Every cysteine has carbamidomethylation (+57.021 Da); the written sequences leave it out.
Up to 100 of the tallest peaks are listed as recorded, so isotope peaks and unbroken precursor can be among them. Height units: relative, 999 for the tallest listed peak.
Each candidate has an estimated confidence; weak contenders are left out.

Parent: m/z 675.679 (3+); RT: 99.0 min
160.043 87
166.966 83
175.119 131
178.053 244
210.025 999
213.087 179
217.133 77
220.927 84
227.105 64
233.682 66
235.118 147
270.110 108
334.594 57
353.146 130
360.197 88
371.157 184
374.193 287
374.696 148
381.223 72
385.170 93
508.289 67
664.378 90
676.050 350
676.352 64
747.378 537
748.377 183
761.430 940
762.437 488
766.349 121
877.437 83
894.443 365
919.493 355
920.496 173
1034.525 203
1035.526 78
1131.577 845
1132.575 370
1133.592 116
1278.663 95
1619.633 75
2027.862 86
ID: KGPETPHFPDGTPFTQIR
Conf.: fairly high, 90%
Modifications: none; Chemical formula: C92H137N25O27; Theoretical neutral mass: 2024.0116 Da; Intensity explained: 66%; Backbone bonds with an ion: 7 of 17; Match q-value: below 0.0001; Protein: Uncharacterized protein (LtaPh_3205800, A0A640KQT1); Species: Leishmania tarentolae; Neutral mass: 2024.015 Da; Stretches of unproven order: K1-H7, G11-T12, F14-I17
Identified fragments:
m/z 175.119: y1
m/z 213.087: int(PD)
m/z 235.118: int(PH)
m/z 270.110: int(PDG)
m/z 371.157: int(PDGT)
m/z 374.193: b7++
m/z 374.696: b7++ isotope
m/z 381.223: y6++
m/z 385.170: int(GPET)
m/z 664.378: y5
m/z 747.378: b7
m/z 748.377: b7 isotope
m/z 761.430: y6
m/z 762.437: y6 isotope
m/z 894.443: b8
m/z 919.493: y8
m/z 920.496: y8 isotope
m/z 1034.525: y9
m/z 1035.526: y9 isotope
m/z 1131.577: y10
m/z 1132.575: y10 isotope

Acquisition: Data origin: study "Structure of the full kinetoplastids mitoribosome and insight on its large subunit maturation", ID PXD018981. The study's record names Leishmania tarentolae and Trypanosoma cruzi cruzi. Digested with trypsin. Source instrument: Q Exactive.